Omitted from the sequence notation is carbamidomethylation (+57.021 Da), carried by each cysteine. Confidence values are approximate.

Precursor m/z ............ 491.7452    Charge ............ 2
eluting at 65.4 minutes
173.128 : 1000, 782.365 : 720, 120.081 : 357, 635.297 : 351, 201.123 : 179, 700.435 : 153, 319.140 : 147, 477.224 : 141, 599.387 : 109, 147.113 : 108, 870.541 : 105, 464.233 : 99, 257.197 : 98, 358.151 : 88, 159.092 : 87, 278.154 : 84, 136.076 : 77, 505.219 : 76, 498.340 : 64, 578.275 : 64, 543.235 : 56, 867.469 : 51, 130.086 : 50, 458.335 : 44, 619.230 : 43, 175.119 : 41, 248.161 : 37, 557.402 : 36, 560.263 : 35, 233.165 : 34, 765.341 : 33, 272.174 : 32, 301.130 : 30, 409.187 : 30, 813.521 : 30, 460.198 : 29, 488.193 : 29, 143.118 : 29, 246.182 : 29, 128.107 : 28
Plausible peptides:
1. SLFGNWMK (99%)
Molecular formula: C46H67N11O11S
Calculated monoisotopic mass: 981.4742 Da
Precursor mass error: +1.7 ppm
Matched intensity: 73%
Backbone bonds with an ion: 6 of 7
Residues whose order the peaks leave open: S1-L2
Peak annotations:
  120.08 imm F
  130.09 y1-NH3+
  147.11 y1+
  159.09 imm W
  173.13 a2+
  201.12 b2+
  278.15 y2+
  301.13 internal NW
  319.14 internal FGN
  358.15 internal GNW
  464.23 y3+
  505.22 internal FGNW
  560.26 y4-H2O+
  578.28 y4+
  635.30 y5+
  765.34 y6-NH3+
  782.37 y6+
Looks chimeric with: LGLTTLIPR (2+), giving y1+ 175.12, y2+ 272.17, y4+ 498.34, y5+ 599.39, y6+ 700.44, y7+ 813.52, y8+ 870.54

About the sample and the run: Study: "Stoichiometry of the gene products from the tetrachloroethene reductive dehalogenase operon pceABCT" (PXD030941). Cell-free extracts and soluble and membrane fractions from cultures grown on H2 with tetrachloroethene were analysed by discovery shotgun proteomics. These runs guided peptide selection for a targeted, heavy-peptide quantification. The proteins were cleaved with trypsin. Mass spectrometer used: Orbitrap Exploris 480.